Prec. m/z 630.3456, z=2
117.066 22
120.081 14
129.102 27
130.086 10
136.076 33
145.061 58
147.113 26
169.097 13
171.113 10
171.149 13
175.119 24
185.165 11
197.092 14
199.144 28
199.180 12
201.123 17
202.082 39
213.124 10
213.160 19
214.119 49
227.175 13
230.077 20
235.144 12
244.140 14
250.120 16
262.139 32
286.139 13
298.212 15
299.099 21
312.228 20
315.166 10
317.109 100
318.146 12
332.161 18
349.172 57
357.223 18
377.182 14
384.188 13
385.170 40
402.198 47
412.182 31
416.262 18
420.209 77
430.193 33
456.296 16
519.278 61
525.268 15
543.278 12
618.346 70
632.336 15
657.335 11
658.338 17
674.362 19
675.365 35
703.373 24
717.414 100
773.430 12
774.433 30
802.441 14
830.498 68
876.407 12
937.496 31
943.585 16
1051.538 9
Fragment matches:
- 317.11: b4
- 717.41: y7
- 420.21: y4
- 618.35: y6
- 830.50: y8
- 519.28: y5
- 145.06: b2
- 349.17: y3
- 402.20: y4-18
- 202.08: b3
- 430.19: b5
- 262.14: y2
- 412.18: b5-18
- 199.14: int(VV)
- 129.10: y1-18
- 147.11: y1
- 117.07: a2
- 299.10: b4-18
- 312.23: int(LVV)
- 230.08: int(GGD)
- 213.16: int(LV)
- 943.59: y9
- 298.21: int(VVV)
- 525.27: b6-18
- 227.18: int(LL)
- 286.14: int(GDL)
- 171.15: int(VV-28)
- 543.28: b6
- 199.18: int(LL-28)
- 185.17: int(LV-28)
- 171.11: int(VA)
- 130.09: y1-17
Possible sequences:
* SGGDLLVVVASDK: firm
Modifications: none
Theoretical neutral mass: 1258.6769 Da
Order taken from the database: S1-G2

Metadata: The study's record names Spodoptera frugiperda and Trichoplusia ni. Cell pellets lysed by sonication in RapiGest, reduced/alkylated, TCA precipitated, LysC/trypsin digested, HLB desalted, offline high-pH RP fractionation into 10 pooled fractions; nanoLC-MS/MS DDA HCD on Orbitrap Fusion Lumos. Conditions of this sample: strain: Sf21; material: cells; extract: tryptic peptides, high pH reversed-phase prefractionated; method: MaxQuant Andromeda peak list, HCD FTMS. Protease for the digest: trypsin. Where isotope peaks gave a fragment's charge, it was converted to its singly charged m/z.